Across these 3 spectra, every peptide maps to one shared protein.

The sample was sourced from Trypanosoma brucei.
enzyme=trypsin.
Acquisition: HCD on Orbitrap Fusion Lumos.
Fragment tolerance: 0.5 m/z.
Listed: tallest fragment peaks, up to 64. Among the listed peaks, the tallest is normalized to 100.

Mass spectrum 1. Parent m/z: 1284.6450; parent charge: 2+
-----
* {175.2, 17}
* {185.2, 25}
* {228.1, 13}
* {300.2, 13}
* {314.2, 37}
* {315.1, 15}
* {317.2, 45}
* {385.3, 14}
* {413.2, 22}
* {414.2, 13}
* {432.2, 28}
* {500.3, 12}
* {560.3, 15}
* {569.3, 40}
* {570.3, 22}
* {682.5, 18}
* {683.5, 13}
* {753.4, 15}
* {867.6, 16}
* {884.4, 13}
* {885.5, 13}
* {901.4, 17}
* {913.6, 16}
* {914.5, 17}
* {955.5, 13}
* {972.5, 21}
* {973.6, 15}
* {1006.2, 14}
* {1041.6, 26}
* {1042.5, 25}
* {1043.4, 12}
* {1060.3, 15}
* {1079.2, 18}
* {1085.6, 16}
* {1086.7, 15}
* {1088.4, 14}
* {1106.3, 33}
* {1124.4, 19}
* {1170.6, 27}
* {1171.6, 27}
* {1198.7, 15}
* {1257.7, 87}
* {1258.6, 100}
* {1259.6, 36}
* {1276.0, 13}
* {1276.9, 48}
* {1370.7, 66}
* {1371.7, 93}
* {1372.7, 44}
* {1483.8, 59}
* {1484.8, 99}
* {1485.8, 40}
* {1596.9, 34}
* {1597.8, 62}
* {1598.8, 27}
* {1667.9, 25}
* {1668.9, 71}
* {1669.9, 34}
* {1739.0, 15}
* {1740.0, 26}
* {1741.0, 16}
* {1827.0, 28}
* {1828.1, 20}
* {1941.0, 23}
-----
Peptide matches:
1. LAEVSENSAALLLSEQC(+57.02)ALHDAAR 0.99
Peak annotations:
y11: 1257.7
y12: 1370.7
y13: 1483.8
y3: 317.2
y5: 569.3
b3: 314.2
y14: 1596.9
y4: 432.2
y10: 1170.6
y9: 1041.6
y15: 1667.9
b2: 185.2
b4: 413.2
b10: 972.5
y6: 682.5
b9: 901.4
y1: 175.2
b11: 1085.6
y8 or y17++: 913.6
y16: 1739.0
y7: 753.4
b12: 1198.7
b10 isotope: 973.6
a4: 385.3
b10-NH3: 955.5
y3-NH3: 300.2
b9-NH3: 884.4
y2-H2O: 228.1
b5: 500.3

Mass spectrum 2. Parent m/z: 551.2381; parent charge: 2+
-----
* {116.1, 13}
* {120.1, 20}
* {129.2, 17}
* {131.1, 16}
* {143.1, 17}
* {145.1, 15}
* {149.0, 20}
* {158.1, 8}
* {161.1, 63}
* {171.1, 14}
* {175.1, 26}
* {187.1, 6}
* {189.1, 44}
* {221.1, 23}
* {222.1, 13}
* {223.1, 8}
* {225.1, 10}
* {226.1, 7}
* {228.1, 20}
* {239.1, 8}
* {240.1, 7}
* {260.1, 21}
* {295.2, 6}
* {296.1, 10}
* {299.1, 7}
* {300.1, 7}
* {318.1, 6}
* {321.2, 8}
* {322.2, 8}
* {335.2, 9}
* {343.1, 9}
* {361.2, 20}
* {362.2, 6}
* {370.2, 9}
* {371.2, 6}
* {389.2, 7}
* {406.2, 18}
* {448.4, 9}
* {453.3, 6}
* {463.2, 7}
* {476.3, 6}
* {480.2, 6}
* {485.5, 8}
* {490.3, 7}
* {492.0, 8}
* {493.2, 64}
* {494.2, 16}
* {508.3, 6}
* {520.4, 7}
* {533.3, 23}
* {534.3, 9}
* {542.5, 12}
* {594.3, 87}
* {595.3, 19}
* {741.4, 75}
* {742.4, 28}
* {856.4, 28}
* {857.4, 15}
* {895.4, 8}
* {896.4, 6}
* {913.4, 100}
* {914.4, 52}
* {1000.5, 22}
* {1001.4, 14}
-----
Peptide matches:
1. TSGDFTSAC(+57.02)R 0.99
Peak annotations:
y8: 913.4
y5: 594.3
y6: 741.4
y4: 493.2
a2: 161.1
y8 isotope: 914.4
b2: 189.1
y6 isotope: 742.4
y7: 856.4
y1: 175.1
y9: 1000.5
b3-H2O: 228.1
Imm-F: 120.1
b4: 361.2
y5 isotope: 595.3
y3: 406.2
y4 isotope: 494.2
y7 isotope: 857.4
b2-H2O: 171.1
y9 isotope: 1001.4
p-H2O++: 542.5
b4-H2O: 343.1
y2: 335.2
y8-H2O: 895.4
y3-NH3: 389.2
b5-H2O: 490.3
y2-NH3: 318.1
b4 isotope: 362.2
a5: 480.2
y4-NH3: 476.3
b5: 508.3

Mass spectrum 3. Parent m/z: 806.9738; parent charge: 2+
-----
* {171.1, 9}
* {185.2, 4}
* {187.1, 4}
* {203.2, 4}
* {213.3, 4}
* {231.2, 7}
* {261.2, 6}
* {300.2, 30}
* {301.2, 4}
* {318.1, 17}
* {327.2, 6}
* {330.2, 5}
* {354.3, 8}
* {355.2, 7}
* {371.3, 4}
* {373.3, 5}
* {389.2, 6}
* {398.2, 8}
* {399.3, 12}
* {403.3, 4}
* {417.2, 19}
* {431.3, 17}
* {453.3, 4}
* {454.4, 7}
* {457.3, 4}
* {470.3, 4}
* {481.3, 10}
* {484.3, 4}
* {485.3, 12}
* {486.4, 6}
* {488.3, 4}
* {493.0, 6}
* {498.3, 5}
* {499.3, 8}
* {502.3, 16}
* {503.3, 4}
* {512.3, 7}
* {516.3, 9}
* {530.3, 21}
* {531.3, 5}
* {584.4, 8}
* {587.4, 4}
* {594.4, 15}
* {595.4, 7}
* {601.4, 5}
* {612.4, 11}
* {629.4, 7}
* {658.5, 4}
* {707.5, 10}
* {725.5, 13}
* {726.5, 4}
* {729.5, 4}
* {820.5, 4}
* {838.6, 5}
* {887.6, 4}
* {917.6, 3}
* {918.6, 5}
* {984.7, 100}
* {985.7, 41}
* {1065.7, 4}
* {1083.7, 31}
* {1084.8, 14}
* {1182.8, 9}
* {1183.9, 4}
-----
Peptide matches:
1. LGEMVVPSAAATILLK 0.99
Peak annotations:
y10: 984.7
y10 isotope: 985.7
y11: 1083.7
b3: 300.2
b5: 530.3
b4: 431.3
a5: 502.3
y11 isotope: 1084.8
b6-NH3: 612.4
b2: 171.1
y12: 1182.8
b5-H2O: 512.3
b6: 629.4
y10++: 493.0
b5 isotope: 531.3
y3: 373.3
a6: 601.4
a4: 403.3
y12 isotope: 1183.9
y5: 587.4
y11-H2O: 1065.7
y7: 729.5
y6: 658.5
y9: 887.6

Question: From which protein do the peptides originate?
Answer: Uncharacterized protein (25N14.160, Q586K1).

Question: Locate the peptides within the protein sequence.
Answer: LGEMVVPSAAATILLK (197-212), TSGDFTSACR (379-388), LAEVSENSAALLLSEQCALHDAAR (578-601).

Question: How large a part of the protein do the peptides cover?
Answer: 5% of the protein: 50 of 1039 residues.